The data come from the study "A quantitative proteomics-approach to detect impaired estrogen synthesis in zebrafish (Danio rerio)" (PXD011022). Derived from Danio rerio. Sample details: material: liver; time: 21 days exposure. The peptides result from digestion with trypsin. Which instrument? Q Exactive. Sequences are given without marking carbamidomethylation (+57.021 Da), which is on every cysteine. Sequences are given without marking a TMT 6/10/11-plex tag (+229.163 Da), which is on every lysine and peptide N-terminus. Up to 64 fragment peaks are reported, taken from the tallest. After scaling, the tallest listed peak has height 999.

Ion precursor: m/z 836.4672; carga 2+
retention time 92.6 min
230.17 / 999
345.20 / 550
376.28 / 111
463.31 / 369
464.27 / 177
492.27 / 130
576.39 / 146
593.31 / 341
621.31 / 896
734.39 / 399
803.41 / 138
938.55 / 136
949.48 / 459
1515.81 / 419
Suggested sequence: DFEISQFLSK (confident)
Calculated mass: 1670.9285 Da; Precursor error: -5.2 ppm
Peaks accounted for: y(1) = 376.28 | y(2) = 463.31 | y(3) = 576.39 | y(6) = 938.55 | b(1) = 345.20 | b(2) = 492.27 | b(3) = 621.31 | b(4) = 734.39 | b(6) = 949.48 | b(5)-18 = 803.41 | a(2) = 464.27 | a(3) = 593.31 | whole tag = 230.17